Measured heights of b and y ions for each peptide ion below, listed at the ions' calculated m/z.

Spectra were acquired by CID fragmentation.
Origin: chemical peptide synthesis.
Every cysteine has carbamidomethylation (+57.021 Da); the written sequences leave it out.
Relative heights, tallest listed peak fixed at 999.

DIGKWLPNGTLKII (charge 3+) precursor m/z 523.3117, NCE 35
187.14 , 4 [y3++]
229.12 , 128 [b2+]
245.19 , 21 [y2+]
286.14 , 6 [b3+]
294.21 , 9 [y5++]
322.72 , 5 [y6++]
357.20 , 18 [b6++]
373.28 , 16 [y3+]
405.73 , 32 [b7++]
414.23 , 22 [b4+]
428.27 , 191 [y8++]
462.75 , 36 [b8++]
486.36 , 70 [y4+]
491.26 , 32 [b9++]
541.79 , 23 [b10++]
577.85 , 26 [y10++]
587.41 , 23 [y5+]
598.33 , 16 [b11++]
600.31 , 20 [b5+]
641.90 , 21 [y11++]
644.43 , 54 [y6+]
662.37 , 139 [b12++]
670.41 , 999 [y12++]
713.40 , 146 [b6+]
718.92 , 217 [b13++]
758.48 , 15 [y7+]
810.45 , 3 [b7+]
855.53 , 7 [y8+]
924.49 , 4 [b8+]
968.61 , 1 [y9+]
981.52 , 2 [b9+]
1082.56 , 1 [b10+]
1195.65 , 2 [b11+]

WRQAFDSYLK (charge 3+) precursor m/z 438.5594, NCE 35
147.11 , 43 [y1+]
172.10 , 9 [b2++]
212.13 , 7 [y3++]
236.13 , 34 [b3++]
260.20 , 35 [y2+]
271.65 , 226 [b4++]
313.16 , 101 [y5++]
343.19 , 48 [b2+]
345.18 , 458 [b5++]
386.70 , 239 [y6++]
402.69 , 381 [b6++]
422.22 , 44 [y7++]
423.26 , 170 [y3+]
446.21 , 10 [b7++]
471.25 , 97 [b3+]
486.25 , 21 [y8++]
510.29 , 424 [y4+]
527.74 , 33 [b8++]
542.28 , 293 [b4+]
564.30 , 314 [y9++]
584.28 , 50 [b9++]
625.32 , 999 [y5+]
689.35 , 63 [b5+]
772.39 , 210 [y6+]
804.38 , 18 [b6+]
843.42 , 8 [y7+]
891.41 , 1 [b7+]
1054.47 , 8 [b8+]

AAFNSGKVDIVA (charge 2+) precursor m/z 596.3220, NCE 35
189.12 , 52 [y2+]
290.15 , 14 [b3+]
302.21 , 12 [y3+]
351.21 , 1 [y7++]
388.21 , 4 [b8++]
404.19 , 28 [b4+]
417.23 , 7 [y4+]
445.72 , 13 [b9++]
491.22 , 29 [b5+]
502.26 , 388 [b10++]
516.30 , 46 [y5+]
525.28 , 75 [y10++]
548.25 , 9 [b6+]
551.80 , 999 [b11++]
560.80 , 8 [y11++]
644.40 , 1 [y6+]
676.34 , 20 [b7+]
701.42 , 43 [y7+]
775.41 , 24 [b8+]
788.45 , 26 [y8+]
890.44 , 39 [b9+]
902.49 , 19 [y9+]
1003.52 , 401 [b10+]
1049.56 , 2 [y10+]
1102.59 , 3 [b11+]

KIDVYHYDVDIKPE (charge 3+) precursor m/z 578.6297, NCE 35
179.11 , 1 [b3++]
187.11 , 9 [y3++]
242.19 , 81 [b2+]
245.11 , 794 [y2+]
301.16 , 16 [y5++]
310.18 , 5 [b5++]
350.70 , 11 [y6++]
357.21 , 72 [b3+]
373.21 , 119 [y3+]
378.71 , 195 [b6++]
408.21 , 8 [y7++]
456.28 , 51 [b4+]
460.24 , 131 [b7++]
486.29 , 431 [y4+]
489.74 , 68 [y8++]
517.75 , 360 [b8++]
558.27 , 55 [y9++]
567.28 , 211 [b9++]
601.32 , 214 [y5+]
619.34 , 118 [b5+]
624.80 , 623 [b10++]
639.80 , 93 [y10++]
681.34 , 377 [b11++]
689.34 , 179 [y11++]
700.39 , 227 [y6+]
745.39 , 367 [b12++]
746.85 , 444 [y12++]
756.40 , 299 [b6+]
793.91 , 203 [b13++]
803.39 , 999 [y13++]
815.41 , 288 [y7+]
919.47 , 22 [b7+]
978.48 , 157 [y8+]
1034.49 , 33 [b8+]
1115.54 , 14 [y9+]
1133.56 , 36 [b9+]
1248.59 , 94 [b10+]
1278.60 , 3 [y10+]
1361.67 , 186 [b11+]
1377.67 , 1 [y11+]

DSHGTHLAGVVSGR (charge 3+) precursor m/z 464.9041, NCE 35
175.12 , 30 [y1+]
199.08 , 10 [b4++]
203.07 , 16 [b2+]
209.62 , 17 [y4++]
232.14 , 44 [y2+]
259.16 , 13 [y5++]
287.67 , 16 [y6++]
318.13 , 191 [b6++]
319.17 , 245 [y3+]
323.19 , 24 [y7++]
340.13 , 37 [b3+]
374.67 , 623 [b7++]
379.73 , 76 [y8++]
397.15 , 17 [b4+]
410.19 , 666 [b8++]
418.24 , 626 [y4+]
438.70 , 350 [b9++]
448.26 , 108 [y9++]
488.24 , 317 [b10++]
498.19 , 23 [b5+]
498.78 , 41 [y10++]
517.31 , 127 [y5+]
527.29 , 291 [y11++]
537.77 , 148 [b11++]
574.33 , 999 [y6+]
581.29 , 59 [b12++]
595.82 , 78 [y12++]
635.25 , 342 [b6+]
639.34 , 4 [y13++]
645.37 , 741 [y7+]
748.34 , 27 [b7+]
758.45 , 59 [y8+]
819.37 , 14 [b8+]
876.40 , 28 [b9+]
895.51 , 2 [y9+]
975.46 , 19 [b10+]
996.56 , 1 [y10+]
1074.53 , 1 [b11+]

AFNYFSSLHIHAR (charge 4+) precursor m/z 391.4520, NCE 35
128.41 , 1 [y3+++]
166.10 , 1 [y4+++]
175.12 , 4 [y1+]
192.11 , 21 [y3++]
219.11 , 105 [b2+]
246.16 , 5 [y2+]
248.65 , 11 [y4++]
278.50 , 80 [y7+++]
317.18 , 29 [y5++]
333.16 , 41 [b3+]
356.53 , 53 [y9+++]
373.72 , 81 [y6++]
410.88 , 48 [y10+++]
417.24 , 151 [y7++]
448.90 , 353 [y11+++]
460.76 , 999 [y8++]
496.22 , 222 [b4+]
496.30 , 222 [y4+]
497.92 , 74 [y12+++]
534.25 , 229 [b9++]
534.29 , 229 [y9++]
615.82 , 19 [y10++]
633.36 , 2 [y5+]
643.29 , 27 [b5+]
659.32 , 1 [b11++]
672.84 , 2 [y11++]
694.84 , 1 [b12++]
730.32 , 2 [b6+]
746.38 , 1 [y12++]
746.44 , 1 [y6+]
817.35 , 1 [b7+]
833.47 , 1 [y7+]
930.44 , 1 [b8+]

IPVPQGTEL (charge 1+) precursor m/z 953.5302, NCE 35
310.21 , 3 [b3+]
362.19 , 1 [y3+]
407.27 , 4 [b4+]
419.21 , 4 [y4+]
535.32 , 26 [b5+]
547.27 , 14 [y5+]
592.35 , 15 [b6+]
644.33 , 999 [y6+]
693.39 , 20 [b7+]
743.39 , 80 [y7+]
822.44 , 118 [b8+]
840.45 , 68 [y8+]

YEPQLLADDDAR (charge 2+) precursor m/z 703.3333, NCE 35
246.16 , 20 [y2+]
293.11 , 23 [b2+]
361.18 , 5 [y3+]
388.18 , 1 [y7++]
390.17 , 1 [b3+]
476.21 , 11 [y4+]
508.75 , 1 [y9++]
518.22 , 6 [b4+]
557.28 , 999 [y10++]
591.24 , 40 [y5+]
621.80 , 3 [y11++]
631.31 , 42 [b5+]
662.27 , 91 [y6+]
744.39 , 66 [b6+]
775.36 , 73 [y7+]
815.43 , 33 [b7+]
888.44 , 38 [y8+]
930.46 , 9 [b8+]
1016.50 , 4 [y9+]
1045.48 , 4 [b9+]
1113.55 , 101 [y10+]
1160.51 , 15 [b10+]
1231.55 , 3 [b11+]
1242.60 , 1 [y11+]

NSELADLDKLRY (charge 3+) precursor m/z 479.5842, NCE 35
169.59 , 1 [y2++]
182.08 , 13 [y1+]
202.08 , 142 [b2+]
226.14 , 4 [y3++]
290.18 , 53 [y4++]
331.12 , 66 [b3+]
338.18 , 9 [y2+]
347.70 , 16 [y5++]
404.24 , 323 [y6++]
444.21 , 24 [b4+]
451.27 , 42 [y3+]
493.74 , 1 [b9++]
497.27 , 323 [y8++]
515.25 , 5 [b5+]
550.29 , 1 [b10++]
553.81 , 999 [y9++]
579.36 , 14 [y4+]
628.34 , 28 [b11++]
630.27 , 9 [b6+]
661.85 , 224 [y11++]
694.39 , 9 [y5+]
743.36 , 1 [b7+]
807.47 , 3 [y6+]
858.38 , 2 [b8+]
922.50 , 2 [y7+]
986.48 , 1 [b9+]
993.54 , 1 [y8+]